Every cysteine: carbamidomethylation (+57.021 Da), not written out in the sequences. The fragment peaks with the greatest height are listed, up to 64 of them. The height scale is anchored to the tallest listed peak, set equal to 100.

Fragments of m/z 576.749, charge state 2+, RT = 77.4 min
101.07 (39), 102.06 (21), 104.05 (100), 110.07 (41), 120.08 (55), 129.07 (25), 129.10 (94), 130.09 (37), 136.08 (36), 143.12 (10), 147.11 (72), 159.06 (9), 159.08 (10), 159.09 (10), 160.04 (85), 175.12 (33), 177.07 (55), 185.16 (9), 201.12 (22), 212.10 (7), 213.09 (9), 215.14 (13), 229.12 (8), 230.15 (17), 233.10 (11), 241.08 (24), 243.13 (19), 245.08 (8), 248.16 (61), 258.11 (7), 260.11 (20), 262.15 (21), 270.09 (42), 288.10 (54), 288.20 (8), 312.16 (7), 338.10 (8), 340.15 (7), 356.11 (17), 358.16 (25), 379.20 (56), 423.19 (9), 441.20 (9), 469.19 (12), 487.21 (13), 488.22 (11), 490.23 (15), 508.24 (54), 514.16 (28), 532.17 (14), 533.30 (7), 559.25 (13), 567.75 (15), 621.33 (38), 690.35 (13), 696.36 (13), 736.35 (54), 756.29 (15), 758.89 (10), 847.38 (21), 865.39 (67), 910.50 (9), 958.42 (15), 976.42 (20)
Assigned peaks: y1 +K (147.11) | y2 +T (248.16) | y3 +M (379.20) | y4 +E (508.24) | y5 +I (621.33) | y6 +D (736.35) | y7 +E (865.39) | b1 +[+27.9949]-M (160.04) | b2 +Q (288.10) | b4 +ED (532.17) | y1-H2O (129.10) | y1-NH3 (130.09) | y2-H2O (230.15) | y4-H2O (490.23) | y7-H2O (847.38) | y8-NH3 (976.42) | y8-H2O^2 (488.22) | b2-H2O (270.09) | b4-H2O (514.16) | b6-H2O (756.29) | a2 (260.11) | parent-H2O^2 (567.75) | internal DI-CO (201.12) | internal IE-CO (215.14) | internal DI (229.12) | internal MT (233.10) | internal IE (243.13) | internal ED (245.08) | internal QE (258.11) | internal EDI-H2O (340.15) | internal EDI (358.16) | internal EDIE (487.21) | Q immonium (101.07) | E immonium (102.06) | M immonium (104.05)
Suggested sequence: [+27.9949]-MQEDIEMTK
Reliability: 0.90
Mods: formylation on the N-terminus
Calculated monoisotopic mass: 1151.4839 Da
Cleavages seen: 8 of 8
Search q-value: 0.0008
Residues the ladder does not order: none

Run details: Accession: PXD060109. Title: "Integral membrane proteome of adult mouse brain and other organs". Origin (species): Mus musculus. Conditions of this sample: genotype: wild type; material: forebrain; extract: integral membrane fraction (carbonate-extracted); time: adult. Digestion protease: trypsin.